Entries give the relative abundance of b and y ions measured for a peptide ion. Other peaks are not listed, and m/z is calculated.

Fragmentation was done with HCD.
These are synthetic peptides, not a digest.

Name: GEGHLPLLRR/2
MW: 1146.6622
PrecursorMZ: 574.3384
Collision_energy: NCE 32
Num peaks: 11
175.119 80 y1
381.152 46 b4
384.266 7 y6++
452.796 9 y7++
481.306 100 y8++
487.283 4 b9++
494.236 53 b5
654.441 57 y5
767.525 8 y6
817.457 4 b8
973.558 23 b9

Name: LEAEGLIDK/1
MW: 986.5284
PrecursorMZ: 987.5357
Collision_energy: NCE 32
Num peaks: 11
262.140 12 y2
314.171 16 b3
375.224 54 y3
443.214 15 b4
500.235 42 b5
545.329 72 y5
613.319 100 b6
674.372 28 y6
726.403 34 b7
745.409 70 y7
841.430 44 b8

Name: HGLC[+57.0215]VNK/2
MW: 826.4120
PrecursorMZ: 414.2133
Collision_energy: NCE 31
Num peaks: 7
147.113 87 y1
195.088 49 b2
261.156 36 y2
308.172 29 b3
468.202 100 b4
567.271 75 b5
690.360 68 y6